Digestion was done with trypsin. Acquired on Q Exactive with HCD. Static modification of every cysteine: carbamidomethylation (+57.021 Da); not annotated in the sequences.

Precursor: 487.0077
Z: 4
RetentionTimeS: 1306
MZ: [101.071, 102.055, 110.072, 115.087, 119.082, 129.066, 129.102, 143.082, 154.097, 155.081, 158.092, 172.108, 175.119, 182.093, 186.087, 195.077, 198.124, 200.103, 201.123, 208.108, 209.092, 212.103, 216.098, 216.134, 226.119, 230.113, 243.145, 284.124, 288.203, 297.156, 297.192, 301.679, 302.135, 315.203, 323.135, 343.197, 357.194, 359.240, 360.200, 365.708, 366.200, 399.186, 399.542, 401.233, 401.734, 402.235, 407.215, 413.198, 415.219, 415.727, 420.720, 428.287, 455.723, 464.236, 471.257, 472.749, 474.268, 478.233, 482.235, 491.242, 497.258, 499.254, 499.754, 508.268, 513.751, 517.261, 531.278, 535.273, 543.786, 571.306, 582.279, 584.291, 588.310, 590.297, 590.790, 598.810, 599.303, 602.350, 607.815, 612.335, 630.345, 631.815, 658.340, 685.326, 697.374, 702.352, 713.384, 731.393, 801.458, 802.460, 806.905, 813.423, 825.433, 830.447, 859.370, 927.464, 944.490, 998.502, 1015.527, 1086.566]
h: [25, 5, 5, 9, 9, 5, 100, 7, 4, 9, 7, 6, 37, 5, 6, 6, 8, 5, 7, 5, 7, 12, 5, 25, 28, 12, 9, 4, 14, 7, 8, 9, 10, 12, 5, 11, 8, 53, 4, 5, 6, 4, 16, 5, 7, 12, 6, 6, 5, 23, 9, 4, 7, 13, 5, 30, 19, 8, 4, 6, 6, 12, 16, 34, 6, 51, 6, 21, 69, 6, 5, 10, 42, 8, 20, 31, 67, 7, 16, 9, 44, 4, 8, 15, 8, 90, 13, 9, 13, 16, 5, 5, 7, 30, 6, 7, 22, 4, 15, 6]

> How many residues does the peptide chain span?
Length: 18 residues.

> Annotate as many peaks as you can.
101.071 Imm-Q, 115.087 internal AA-CO, 143.082 internal AA, 158.092 y1-NH3+, 172.108 internal QA-CO, 175.119 y1+, 186.087 internal AN, 198.124 b2-H2O+, 200.103 internal QA, 212.103 internal TQ-H2O, 216.134 b2+, 230.113 internal TQ, 243.145 internal NK, 284.124 internal VSD-H2O, 288.203 y2+, 297.192 b3-H2O+, 302.135 internal VSD, 315.203 b3+, 343.197 internal LTQ, 357.194 b7-H2O++, 359.240 y3+, 366.200 b7++, 402.235 b4+, 407.215 y7-NH3++, 415.219 internal VSDL, 415.727 y7++, 464.236 y8-NH3++, 472.749 y8++, 474.268 y4+, 499.254 b5-H2O+, 499.754 y9-NH3++, 508.268 y9++, 517.261 b5+, 535.273 y10-NH3++, 543.786 y10++, 588.310 y5+, 598.810 y11-H2O++, 599.303 y11-NH3++, 602.350 a6+, 607.815 y11++, 612.335 b6-H2O+, 630.345 b6+, 658.340 y12++, 685.326 y6-NH3+, 702.352 y6+, 713.384 b7-H2O+, 731.393 b7+, 806.905 y15-H2O++, 813.423 y7-NH3+, 830.447 y7+, 927.464 y8-NH3+, 944.490 y8+, 998.502 y9-NH3+, 1015.527 y9+, 1086.566 y10+

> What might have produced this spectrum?
SKVSDLTQAANKNNDALR
Estimated confidence: 0.98